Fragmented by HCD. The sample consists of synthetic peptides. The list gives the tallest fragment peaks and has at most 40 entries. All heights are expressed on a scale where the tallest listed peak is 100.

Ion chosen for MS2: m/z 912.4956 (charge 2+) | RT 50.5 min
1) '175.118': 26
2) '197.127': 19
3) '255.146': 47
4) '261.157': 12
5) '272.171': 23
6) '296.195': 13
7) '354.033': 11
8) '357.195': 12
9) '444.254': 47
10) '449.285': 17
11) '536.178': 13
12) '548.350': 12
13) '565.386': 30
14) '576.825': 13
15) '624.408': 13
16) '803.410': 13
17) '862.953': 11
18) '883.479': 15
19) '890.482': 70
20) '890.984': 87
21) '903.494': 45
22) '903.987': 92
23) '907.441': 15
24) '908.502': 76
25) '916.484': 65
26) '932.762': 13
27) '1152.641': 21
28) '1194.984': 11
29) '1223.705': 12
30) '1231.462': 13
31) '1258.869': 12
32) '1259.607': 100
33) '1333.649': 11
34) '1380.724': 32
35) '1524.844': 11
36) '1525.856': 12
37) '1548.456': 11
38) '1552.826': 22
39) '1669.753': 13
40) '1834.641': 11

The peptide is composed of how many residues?
The peptide has 16 residues.

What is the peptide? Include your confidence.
{"VPVLRPMDLMVEATPR": "secure, 99%"}

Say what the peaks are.
mz,ion
175.118,y1
197.127,b2
255.146,y2-NH3
272.171,y2
296.195,b3
444.254,y4
548.350,b5-NH3
565.386,b5
576.825,b10^2+
803.410,y7
862.953,y15^2+
890.482,b8-H2O
903.494,precursor-H2O^2+
903.987,precursor-NH3^2+
908.502,b8
916.484,y8
1152.641,b10
1259.607,y11
1380.724,b12
1552.826,b14

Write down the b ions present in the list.
b2, b3, b5, b8, b10, b12 and b14.

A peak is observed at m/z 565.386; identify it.
What appears at m/z 565.386 is b5, namely the first 5 residues (VPVLR), charge 1+.